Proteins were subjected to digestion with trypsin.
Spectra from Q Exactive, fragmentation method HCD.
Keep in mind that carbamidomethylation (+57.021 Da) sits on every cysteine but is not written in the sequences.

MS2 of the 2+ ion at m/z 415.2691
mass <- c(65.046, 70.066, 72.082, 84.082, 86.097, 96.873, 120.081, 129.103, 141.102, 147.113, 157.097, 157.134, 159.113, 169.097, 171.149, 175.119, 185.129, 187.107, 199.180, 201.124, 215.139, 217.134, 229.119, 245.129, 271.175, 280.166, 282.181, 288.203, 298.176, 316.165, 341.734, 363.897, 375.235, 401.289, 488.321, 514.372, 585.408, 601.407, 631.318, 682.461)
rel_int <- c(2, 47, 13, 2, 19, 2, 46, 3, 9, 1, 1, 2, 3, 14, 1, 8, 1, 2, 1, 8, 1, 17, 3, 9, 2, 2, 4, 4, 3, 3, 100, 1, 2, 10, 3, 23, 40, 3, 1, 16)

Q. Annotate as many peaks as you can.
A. 175.119 y1 +R | 288.203 y2 +L | 401.289 y3 +L | 514.372 y4 +L | 585.408 y5 +A | 682.461 y6 +P | 341.734 y6^2 | 245.129 b2 +FP | 316.165 b3 +A | 271.175 y2-NH3 | 217.134 a2 | 141.102 int(PA-CO) | 157.134 int(AL-CO) | 169.097 int(PA) | 185.129 int(AL) | 282.181 int(PAL) | 70.066 immonium P | 86.097 immonium L/I | 120.081 immonium F

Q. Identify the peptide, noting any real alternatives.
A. FPALLLR
Conf.: high, 99%
Other contenders: none found

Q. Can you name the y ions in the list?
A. y1, y2, y3, y4, y5 and y6.

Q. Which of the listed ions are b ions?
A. b2 and b3.